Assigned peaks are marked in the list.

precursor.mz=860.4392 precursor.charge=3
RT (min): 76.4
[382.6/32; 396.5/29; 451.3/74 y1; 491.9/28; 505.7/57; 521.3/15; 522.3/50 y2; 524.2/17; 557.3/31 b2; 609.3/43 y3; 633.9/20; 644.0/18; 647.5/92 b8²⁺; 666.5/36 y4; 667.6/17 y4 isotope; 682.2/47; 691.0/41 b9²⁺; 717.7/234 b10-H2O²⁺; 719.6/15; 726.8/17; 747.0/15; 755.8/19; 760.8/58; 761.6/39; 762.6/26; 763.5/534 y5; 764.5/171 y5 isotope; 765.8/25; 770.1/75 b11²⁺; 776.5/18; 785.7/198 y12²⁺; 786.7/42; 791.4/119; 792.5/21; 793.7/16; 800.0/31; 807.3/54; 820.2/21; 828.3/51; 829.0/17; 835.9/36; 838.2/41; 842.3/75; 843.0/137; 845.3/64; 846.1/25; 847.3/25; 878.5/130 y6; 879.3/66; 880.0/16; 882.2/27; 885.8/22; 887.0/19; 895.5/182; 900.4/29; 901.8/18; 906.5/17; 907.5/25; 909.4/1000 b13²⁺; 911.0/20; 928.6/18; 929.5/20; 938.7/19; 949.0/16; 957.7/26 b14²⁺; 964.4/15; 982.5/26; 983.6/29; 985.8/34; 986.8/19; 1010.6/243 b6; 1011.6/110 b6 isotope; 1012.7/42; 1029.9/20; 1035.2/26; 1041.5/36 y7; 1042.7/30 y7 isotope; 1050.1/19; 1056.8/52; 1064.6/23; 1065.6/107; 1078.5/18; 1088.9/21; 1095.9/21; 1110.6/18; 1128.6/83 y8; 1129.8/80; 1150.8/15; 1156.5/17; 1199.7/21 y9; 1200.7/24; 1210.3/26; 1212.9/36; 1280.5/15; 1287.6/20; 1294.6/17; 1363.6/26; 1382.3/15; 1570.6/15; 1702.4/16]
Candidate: [TMTpro]-HDPS[Formyl]LQPWSASYDPGSAK[TMTpro]
Probability correct: 85%
Lower-ranked matches: none
Calculated monoisotopic mass: 2578.2949 Da
Observed mass: 2578.296 Da

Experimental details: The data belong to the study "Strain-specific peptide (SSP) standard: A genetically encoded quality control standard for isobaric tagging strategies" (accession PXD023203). Source species: Mus musculus. For digestion, trypsin was used. Tandem mass spectra were obtained on Orbitrap Eclipse by means of CID fragmentation. Fragment m/z values are accurate only to about 0.5.